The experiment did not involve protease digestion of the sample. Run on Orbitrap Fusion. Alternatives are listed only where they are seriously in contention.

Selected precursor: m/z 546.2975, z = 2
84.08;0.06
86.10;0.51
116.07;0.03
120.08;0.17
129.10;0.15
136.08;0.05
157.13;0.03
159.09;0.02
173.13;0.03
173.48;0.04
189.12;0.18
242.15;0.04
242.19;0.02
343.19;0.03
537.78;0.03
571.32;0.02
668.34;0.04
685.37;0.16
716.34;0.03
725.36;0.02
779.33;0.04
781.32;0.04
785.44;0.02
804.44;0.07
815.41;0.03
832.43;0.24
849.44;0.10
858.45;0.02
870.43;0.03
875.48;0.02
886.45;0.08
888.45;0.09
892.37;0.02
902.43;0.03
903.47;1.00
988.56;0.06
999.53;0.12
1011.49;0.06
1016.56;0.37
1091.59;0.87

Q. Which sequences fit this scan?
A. KLSQNNFALG, 0.99

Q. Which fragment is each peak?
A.
ion	m/z
y2	189.12
b2	242.19
b5	571.32
b6	685.37
b6 2+	343.19
b7	832.43
b8	903.47
b9	1016.56
y3-H2O	242.15
b6-NH3	668.34
b7-NH3	815.41
b8-NH3	886.45
b9-NH3	999.53
a7	804.44
a8	875.48
a9	988.56
parent-NH3 2+	537.78
parent	1091.59
imm. K-NH3	84.08
imm. L/I	86.10
imm. F	120.08

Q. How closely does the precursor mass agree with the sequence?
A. Taking 546.2958 as the calculated m/z, the error equals +3.1 ppm.

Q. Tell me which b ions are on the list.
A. b2, b5, b6, b7, b8 and b9.